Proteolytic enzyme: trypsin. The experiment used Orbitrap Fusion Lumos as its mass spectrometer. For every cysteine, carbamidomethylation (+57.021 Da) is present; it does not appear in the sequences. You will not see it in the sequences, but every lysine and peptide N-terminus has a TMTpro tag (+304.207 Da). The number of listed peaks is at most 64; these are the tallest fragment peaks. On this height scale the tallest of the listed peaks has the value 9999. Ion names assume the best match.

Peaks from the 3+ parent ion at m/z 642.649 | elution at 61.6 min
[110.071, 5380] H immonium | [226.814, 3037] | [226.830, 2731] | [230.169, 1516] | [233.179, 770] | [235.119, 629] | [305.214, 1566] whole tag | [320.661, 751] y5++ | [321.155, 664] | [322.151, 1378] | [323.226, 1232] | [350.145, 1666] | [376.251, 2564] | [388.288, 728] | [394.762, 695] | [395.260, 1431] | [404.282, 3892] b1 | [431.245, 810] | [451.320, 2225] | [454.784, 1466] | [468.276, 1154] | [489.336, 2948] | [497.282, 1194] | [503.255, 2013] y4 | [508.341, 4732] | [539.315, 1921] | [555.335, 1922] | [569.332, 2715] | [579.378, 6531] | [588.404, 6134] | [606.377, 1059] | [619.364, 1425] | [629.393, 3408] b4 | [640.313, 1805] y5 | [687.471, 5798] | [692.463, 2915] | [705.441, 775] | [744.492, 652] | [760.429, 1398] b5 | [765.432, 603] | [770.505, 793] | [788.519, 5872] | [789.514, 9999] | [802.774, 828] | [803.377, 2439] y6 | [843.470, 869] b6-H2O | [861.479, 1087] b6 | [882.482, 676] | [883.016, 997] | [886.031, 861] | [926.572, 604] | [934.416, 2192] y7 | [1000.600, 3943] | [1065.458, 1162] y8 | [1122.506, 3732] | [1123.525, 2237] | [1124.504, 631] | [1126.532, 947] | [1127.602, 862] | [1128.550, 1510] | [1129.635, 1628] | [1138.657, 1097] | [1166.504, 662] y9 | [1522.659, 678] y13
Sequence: VPAGMTMMYHAQER (99%)
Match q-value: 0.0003
Measured neutral mass: 1924.925 Da
Order not fixed by the main ion series: P2-G4, A11-R14
Apparently also in the isolation window: AIVVTPDHPLAGK (3+, m/z 642.73): y1 451.320, b2 489.336, y2 508.341, y3 579.378, b3 588.404, b4 687.471, y4 692.463, b5 788.519, y5 789.514, y6 926.572, b7 1000.600, y8 1138.657